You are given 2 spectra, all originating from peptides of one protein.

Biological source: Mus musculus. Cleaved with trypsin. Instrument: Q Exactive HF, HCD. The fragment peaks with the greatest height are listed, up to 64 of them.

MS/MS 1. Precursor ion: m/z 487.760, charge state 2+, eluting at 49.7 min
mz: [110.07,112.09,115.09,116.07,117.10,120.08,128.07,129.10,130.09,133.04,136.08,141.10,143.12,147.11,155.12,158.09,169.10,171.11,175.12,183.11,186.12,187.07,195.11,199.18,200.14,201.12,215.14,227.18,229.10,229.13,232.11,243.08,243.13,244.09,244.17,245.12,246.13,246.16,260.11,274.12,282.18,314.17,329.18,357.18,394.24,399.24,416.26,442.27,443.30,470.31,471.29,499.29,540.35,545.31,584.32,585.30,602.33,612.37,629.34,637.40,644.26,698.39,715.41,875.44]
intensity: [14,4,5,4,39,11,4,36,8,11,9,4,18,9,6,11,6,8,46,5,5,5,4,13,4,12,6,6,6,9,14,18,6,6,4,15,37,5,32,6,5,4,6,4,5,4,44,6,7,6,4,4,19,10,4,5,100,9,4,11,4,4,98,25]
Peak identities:
  602.33 y6
  715.41 y7
  175.12 y1
  416.26 y4
  246.13 internal-C[+57.0215]L-CO
  260.11 b2
  875.44 y8
  143.12 internal-LG-CO
  232.11 a2
  158.09 y1-NH3
  133.04 imm(C(cam))
  545.31 y5
  229.13 y2-NH3
  171.11 internal-LG
  244.09 internal-GEG
  274.12 internal-C[+57.0215]L
  246.16 y2
  187.07 internal-GE
  585.30 y6-NH3
  357.18 internal-LGEG
  399.24 y4-NH3
  112.09 imm(R-NH3)
  698.39 y7-NH3
  584.32 y6-H2O
Sequence: VC[+57.0215]LGEGLAR
Confidence: 99%

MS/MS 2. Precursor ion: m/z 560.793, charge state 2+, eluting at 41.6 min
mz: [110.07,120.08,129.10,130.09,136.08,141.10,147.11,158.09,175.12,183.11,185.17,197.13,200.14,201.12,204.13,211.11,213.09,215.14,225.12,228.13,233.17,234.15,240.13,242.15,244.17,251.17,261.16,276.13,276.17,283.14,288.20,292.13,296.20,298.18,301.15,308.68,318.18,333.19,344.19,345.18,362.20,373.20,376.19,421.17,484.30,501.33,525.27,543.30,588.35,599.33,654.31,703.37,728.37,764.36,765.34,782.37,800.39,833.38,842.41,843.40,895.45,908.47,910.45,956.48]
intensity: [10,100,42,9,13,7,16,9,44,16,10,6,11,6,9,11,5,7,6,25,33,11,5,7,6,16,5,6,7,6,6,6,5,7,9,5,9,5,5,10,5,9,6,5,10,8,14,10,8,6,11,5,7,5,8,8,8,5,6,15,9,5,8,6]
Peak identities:
  120.08 imm(F)
  175.12 y1
  233.17 a2
  251.17 y4++
  843.40 y7-NH3
  484.30 y4-NH3
  158.09 y1-NH3
  373.20 y6++
  501.33 y4
  728.37 y6-NH3
  376.19 b3
  288.20 y2
  842.41 y7-H2O
  956.48 y8-NH3
  599.33 y5-NH3
  833.38 b7
  261.16 b2
  308.68 y5++
Sequence: FLDEDGRLR
Confidence: 99%

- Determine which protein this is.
  Cytochrome P450 2S1 (Cyp2s1, Q9DBX6).

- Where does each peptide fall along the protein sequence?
  FLDEDGRLR (418-426), VCLGEGLAR (440-448).

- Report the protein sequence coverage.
  4% of the protein: 18 of 501 residues.